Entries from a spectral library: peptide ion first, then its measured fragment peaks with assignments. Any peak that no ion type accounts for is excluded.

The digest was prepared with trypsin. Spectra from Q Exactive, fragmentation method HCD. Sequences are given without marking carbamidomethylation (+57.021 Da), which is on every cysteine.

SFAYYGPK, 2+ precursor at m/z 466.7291
- [207.113:999] (a2)
- [120.081:372] (imm(F))
- [301.187:250] (y3)
- [70.066:240] (imm(P))
- [698.349:233] (y6)
- [244.165:202] (y2)
- [129.102:180] (y1-H2O)
- [136.076:144] (imm(Y))
- [464.250:143] (y4)
- [235.107:140] (b2)
- [84.081:124] (imm(K-NH3))
- [627.315:96] (y5)
- [147.113:86] (y1)
- [226.154:52] (y2-H2O)
- [155.081:45] (GP internal)
- [130.086:31] (y1-NH3)
- [127.087:21] (GP-CO internal)
- [306.146:18] (b3)
- [101.108:16] (imm(K))
How sure: secure

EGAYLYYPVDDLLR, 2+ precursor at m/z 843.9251
- [136.076:999] (imm(Y))
- [827.461:997] (y7)
- [1153.585:673] (y9)
- [990.532:618] (y8)
- [516.315:385] (y4)
- [401.286:349] (y3)
- [258.108:330] (b3)
- [1267.668:319] (y10 isotope)
- [1266.674:306] (y10)
- [403.161:268] (b4-H2O)
- [175.119:229] (y1)
- [421.169:223] (b4)
- [292.128:219] (GAY internal)
- [393.174:200] (a4)
- [187.072:192] (b2)
How sure: secure